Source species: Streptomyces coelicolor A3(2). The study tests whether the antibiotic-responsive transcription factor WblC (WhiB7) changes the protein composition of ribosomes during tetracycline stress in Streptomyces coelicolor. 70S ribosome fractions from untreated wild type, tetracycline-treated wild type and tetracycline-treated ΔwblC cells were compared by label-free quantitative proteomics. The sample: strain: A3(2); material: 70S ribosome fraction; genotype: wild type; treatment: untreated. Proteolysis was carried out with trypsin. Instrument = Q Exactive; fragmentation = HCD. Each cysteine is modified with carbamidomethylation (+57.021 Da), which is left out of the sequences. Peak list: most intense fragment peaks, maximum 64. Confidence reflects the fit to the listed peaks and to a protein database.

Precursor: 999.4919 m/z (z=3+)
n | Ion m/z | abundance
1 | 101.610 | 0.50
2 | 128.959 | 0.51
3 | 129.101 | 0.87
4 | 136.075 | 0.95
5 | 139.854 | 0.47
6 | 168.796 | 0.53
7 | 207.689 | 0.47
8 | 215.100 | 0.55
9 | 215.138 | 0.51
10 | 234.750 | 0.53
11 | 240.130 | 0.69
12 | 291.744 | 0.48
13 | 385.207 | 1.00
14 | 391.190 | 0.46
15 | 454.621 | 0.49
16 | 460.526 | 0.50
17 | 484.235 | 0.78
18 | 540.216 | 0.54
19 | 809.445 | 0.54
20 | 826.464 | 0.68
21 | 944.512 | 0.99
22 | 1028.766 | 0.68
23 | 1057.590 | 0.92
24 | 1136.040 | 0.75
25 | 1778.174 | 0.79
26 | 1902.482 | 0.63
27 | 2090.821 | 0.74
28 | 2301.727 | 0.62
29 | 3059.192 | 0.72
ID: VGIDVEIDQYDGSQYASVIGSPSNVQKK
Match confidence: uncertain
Neutral mass: 2995.454 Da
Annotated peaks:
129.10 → a2
136.08 → Imm-Y
385.21 → b4
944.51 → y9
1057.59 → y10
1136.04 → y21²⁺